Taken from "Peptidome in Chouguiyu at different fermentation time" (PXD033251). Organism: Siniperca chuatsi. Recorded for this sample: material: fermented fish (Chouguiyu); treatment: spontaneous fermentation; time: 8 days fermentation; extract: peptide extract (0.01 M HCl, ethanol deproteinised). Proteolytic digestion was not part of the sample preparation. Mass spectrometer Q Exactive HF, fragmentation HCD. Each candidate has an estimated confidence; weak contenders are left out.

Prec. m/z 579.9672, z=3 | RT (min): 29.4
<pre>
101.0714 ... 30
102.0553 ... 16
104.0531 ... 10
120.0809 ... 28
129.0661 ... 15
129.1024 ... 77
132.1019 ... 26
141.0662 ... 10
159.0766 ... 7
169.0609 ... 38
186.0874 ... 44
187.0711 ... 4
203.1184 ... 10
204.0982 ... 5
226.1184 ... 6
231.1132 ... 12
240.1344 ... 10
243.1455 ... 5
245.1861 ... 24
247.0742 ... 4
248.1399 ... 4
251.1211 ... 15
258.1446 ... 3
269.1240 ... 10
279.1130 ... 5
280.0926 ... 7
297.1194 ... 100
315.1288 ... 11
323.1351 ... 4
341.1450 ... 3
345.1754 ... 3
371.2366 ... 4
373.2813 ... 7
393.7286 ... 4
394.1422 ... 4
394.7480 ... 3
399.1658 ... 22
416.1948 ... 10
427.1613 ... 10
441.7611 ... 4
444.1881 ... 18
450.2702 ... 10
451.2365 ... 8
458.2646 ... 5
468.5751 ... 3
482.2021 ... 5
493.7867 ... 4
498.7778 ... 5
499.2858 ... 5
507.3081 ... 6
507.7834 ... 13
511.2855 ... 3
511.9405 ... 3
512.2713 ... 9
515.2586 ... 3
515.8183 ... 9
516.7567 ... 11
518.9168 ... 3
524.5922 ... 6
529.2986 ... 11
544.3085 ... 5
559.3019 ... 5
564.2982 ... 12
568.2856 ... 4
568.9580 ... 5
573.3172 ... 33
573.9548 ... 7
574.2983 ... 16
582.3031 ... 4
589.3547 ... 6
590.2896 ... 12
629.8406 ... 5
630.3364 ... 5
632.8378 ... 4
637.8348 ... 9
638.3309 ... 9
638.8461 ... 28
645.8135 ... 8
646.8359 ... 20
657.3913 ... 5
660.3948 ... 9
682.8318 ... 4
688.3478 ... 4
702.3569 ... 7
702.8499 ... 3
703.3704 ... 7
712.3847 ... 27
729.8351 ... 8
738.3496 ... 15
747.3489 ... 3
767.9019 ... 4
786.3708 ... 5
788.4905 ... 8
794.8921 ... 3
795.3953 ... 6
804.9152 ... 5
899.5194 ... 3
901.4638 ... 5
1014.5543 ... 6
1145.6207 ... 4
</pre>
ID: EGQFMDNKKASEKLL (99%)
Calculated mass: 1736.8767 Da; Cleavages seen: 11 of 14; Observed mass: 1736.880 Da; Order not shown by the fragments: M5-D6, N7-K8, S11-E12
Explained peaks: 101.0714 is immonium Q, 102.0553 is a1, 104.0531 is immonium M, 120.0809 is immonium F, 132.1019 is y1, 159.0766 is a2, 169.0609 is b2-18, 186.0874 is int. GQ, 187.0711 is b2, 240.1344 is int. EK-18, 243.1455 is int. NK, 245.1861 is y2, 247.0742 is int. MD, 258.1446 is int. EK, 297.1194 is b3-18, 315.1288 is b3, 345.1754 is int. SEK, 373.2813 is y3, 394.1422 is int. FMD, 394.7480 is y7(2+), 444.1881 is b4-18, 458.2646 is int. SEKL, 507.3081 is y9-17(2+), 515.8183 is y9(2+), 573.9548 is p-18(3+), 574.2983 is p-17(3+), 589.3547 is y5, 629.8406 is y11-18(2+), 630.3364 is y11-17(2+), 638.8461 is y11(2+), 660.3948 is y6, 703.3704 is y12-18(2+), 712.3847 is y12(2+), 738.3496 is b13-18(2+), 747.3489 is b13(2+), 767.9019 is y13-17(2+), 788.4905 is y7, 794.8921 is b14-18(2+), 795.3953 is b14-17(2+), 804.9152 is y14(2+)